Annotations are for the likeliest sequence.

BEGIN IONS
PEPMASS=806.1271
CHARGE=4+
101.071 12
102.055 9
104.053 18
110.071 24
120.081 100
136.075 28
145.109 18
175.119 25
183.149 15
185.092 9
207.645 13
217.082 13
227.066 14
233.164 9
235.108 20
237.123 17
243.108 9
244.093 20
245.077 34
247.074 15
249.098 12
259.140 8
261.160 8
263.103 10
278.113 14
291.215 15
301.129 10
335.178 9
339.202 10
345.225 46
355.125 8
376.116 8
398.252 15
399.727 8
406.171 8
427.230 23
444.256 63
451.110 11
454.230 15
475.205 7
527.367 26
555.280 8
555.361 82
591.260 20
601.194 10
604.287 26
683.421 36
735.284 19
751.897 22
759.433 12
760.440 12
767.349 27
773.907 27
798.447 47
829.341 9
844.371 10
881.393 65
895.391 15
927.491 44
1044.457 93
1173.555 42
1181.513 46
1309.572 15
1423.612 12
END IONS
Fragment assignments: y1 (175.12), y4 (444.26), y5 (604.29), y6 (767.35), y7 (881.39), y8 (1044.46), y9 (1181.51), y9^2+ (591.26), y10 (1309.57), y11 (1423.61), y11^3+ (475.21), y13^2+ (844.37), b2 (345.23), b4 (555.36), b5 (683.42), b6 (798.45), b7 (927.49), b9 (1173.56), y2-NH3 (259.14), y4-NH3 (427.23), a4 (527.37), internal DE-CO (217.08), internal DE-H2O (227.07), internal FL-CO (233.16), internal DF-CO (235.11), internal NQ (243.11), internal QD (244.09), internal DE (245.08), internal MD (247.07), internal FL (261.16), internal DF (263.10), internal YN (278.11), internal HY (301.13), internal PIQ (339.20), internal DEM (376.12), internal YNQ (406.17), internal PIQD (454.23), imm(Q) (101.07), imm(E) (102.06), imm(M) (104.05), imm(H) (110.07), imm(F) (120.08), imm(Y) (136.08), intact tag (145.11)
Assignment: [iTRAQ4plex]-VTPIQDEMDFLTTYNQHYNYC[Carbamidomethyl]PATR - confident
Mods: an iTRAQ 4-plex tag on the N-terminus and carbamidomethylation on C21 | Formula: C139[13C]3H209N36[15N]O45S2 | Matched intensity: 82% | Backbone bonds with an ion: 16 of 24 | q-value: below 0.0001 | Observed mass: 3220.479 Da | Order taken from the database: V1-T2, P3-I4, M8-D9, F10-T12, T13-Y14, P22-T24

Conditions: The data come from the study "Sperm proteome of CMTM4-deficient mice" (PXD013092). The biological material was derived from Mus musculus. Experimental condition: material: sperm; itraq mix: Cmtm4 knockout and wild type. Proteolysis: trypsin. What were the spectra measured on? Q Exactive.